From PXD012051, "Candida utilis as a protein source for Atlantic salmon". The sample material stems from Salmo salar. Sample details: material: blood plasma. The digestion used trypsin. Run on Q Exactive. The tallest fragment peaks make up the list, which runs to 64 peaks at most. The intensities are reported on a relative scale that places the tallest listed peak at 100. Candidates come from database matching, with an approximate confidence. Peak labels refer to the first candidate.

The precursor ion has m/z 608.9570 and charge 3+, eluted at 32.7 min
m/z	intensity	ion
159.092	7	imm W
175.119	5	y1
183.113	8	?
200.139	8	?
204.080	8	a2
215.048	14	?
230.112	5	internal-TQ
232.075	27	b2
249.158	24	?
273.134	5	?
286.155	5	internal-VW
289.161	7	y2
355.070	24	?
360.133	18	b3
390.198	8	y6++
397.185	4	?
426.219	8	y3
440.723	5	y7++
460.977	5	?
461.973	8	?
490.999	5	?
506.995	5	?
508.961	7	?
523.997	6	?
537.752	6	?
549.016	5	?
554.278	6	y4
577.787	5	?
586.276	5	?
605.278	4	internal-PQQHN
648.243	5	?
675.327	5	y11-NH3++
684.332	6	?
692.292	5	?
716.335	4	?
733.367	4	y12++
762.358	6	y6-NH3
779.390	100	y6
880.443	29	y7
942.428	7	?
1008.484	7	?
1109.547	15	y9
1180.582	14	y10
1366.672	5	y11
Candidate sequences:
#1 AC(+57.02)QVWATQTPQQHNR (almost certain, 99%)
PTMs: carbamidomethylation on C2 | Elemental formula: C76H117N27O24S | Calculated monoisotopic mass: 1823.8485 Da | Mass error: +0.3 ppm | Explained intensity: 62% | Backbone bonds with an ion: 11 of 14 | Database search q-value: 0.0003 | Organism: Salmo salar | Precursor neutral mass: 1823.849 Da | Residues the ladder does not order: A1-C2, T7-Q8, P10-Q11